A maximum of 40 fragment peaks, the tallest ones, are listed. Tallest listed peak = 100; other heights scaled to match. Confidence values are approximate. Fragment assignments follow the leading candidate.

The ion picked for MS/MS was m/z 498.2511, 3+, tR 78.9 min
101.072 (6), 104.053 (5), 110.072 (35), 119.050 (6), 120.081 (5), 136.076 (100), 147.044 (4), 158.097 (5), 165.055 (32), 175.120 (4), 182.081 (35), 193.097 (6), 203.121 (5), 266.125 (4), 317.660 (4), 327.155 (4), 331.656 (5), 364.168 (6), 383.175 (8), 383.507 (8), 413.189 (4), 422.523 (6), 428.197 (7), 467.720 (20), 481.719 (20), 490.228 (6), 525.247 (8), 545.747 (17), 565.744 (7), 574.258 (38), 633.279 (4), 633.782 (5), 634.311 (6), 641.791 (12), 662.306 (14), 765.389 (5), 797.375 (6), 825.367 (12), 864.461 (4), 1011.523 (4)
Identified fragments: 110.072: immonium H, 203.121: a2+, 104.053: immonium M, 765.389: y5+, 120.081: immonium F, 1011.523: y7+, 175.120: y1+, 864.461: y6+
Peptide call: MVNHFVEEFK[Carbamidomethyl]R
Estimated confidence: doubtful, 30%
Precursor neutral mass: 1491.731 Da

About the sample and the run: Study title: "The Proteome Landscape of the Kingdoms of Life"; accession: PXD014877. The sample: organism: Gallus gallus; fraction: high-pH fraction 7. Digestion of the proteins employed trypsin. Note that the data were acquired on Q Exactive with HCD fragmentation.